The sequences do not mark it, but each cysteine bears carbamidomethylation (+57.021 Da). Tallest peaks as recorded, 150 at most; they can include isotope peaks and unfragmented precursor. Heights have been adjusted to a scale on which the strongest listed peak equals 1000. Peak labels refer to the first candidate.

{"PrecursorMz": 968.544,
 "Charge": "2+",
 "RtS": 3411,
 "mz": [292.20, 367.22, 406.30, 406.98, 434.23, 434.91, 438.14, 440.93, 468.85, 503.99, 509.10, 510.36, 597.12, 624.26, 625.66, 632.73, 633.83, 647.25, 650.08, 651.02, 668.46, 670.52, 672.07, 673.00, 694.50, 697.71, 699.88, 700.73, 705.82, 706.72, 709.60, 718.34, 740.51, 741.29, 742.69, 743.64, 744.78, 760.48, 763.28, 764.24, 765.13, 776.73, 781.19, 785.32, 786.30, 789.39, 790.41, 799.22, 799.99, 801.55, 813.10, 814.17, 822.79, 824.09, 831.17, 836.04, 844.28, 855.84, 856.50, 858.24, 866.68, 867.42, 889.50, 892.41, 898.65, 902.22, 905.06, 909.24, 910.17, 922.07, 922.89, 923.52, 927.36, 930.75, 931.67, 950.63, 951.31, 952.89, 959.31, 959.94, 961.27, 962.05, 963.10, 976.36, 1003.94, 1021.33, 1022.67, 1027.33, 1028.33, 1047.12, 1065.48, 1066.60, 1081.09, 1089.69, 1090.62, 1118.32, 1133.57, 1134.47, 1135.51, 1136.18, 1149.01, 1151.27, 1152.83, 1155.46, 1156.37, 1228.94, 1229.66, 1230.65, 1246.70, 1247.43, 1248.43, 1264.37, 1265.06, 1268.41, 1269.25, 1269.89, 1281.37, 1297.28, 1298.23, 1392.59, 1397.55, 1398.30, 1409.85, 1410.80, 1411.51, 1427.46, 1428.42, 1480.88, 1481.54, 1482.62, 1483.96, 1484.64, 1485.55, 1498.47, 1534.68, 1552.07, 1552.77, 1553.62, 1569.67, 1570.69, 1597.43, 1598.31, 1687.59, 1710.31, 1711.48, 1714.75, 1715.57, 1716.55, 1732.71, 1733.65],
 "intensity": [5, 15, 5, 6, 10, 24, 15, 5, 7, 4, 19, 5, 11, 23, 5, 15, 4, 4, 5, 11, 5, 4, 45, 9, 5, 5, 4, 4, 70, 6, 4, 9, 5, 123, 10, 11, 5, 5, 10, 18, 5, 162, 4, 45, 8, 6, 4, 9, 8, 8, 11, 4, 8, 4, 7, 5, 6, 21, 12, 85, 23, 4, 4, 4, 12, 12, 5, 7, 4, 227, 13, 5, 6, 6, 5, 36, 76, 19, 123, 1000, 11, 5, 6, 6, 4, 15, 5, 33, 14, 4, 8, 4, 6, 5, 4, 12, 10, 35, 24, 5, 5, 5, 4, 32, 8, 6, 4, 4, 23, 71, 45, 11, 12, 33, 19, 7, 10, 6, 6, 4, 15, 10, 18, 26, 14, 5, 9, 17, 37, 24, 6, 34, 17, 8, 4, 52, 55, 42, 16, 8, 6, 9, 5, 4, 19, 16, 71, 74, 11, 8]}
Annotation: 672.07 (y6); 785.32 (y7); 1027.33 (y9); 1155.46 (y10); 1268.41 (y11); 1484.64 (y13); 855.84 (y15^2); 434.91 (b4-NH3); 1134.47 (b10-NH3); 1246.70 (b11-H2O); 1247.43 (b11-NH3); 1410.80 (b12-NH3); 1481.54 (b13-NH3); 1552.77 (b14-NH3); 1715.57 (b15-NH3); 922.07 (b16-H2O^2); 741.29 (b13-NH3^2 or b13-H2O^2); 776.73 (b14-NH3^2 or b14-H2O^2); 858.24 (b15-H2O^2 or b15-NH3^2); 959.31 (prec-H2O^2); 673.00 (y6+i); 786.30 (y7+i); 1028.33 (y9+i); 1135.51 (b10-NH3+i); 1156.37 (y10+i); 1248.43 (b11-NH3+i); 1269.25 (y11+i); 1482.62 (b13-NH3+i); 1485.55 (y13+i); 1553.62 (b14-NH3+i); 1716.55 (b15-NH3+i)
Candidates, best first:
#1 QPLISELKEIIYAAYKG (99%)
Molecular formula: C91H146N20O26; Taxon: Trichococcus patagoniensis

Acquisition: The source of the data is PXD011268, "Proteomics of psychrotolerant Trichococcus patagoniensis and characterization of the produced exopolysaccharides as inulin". Taxonomy: Trichococcus patagoniensis. Experimental condition: strain: DSM 18806T; material: cells; treatment: growth at 30 °C; extract: French press lysate, in-gel tryptic digest; fraction: gel slice a. Protein digestion was performed with trypsin. How were the spectra acquired? On LTQ Orbitrap, using CID. Expect fragment mass errors of up to 0.5 m/z.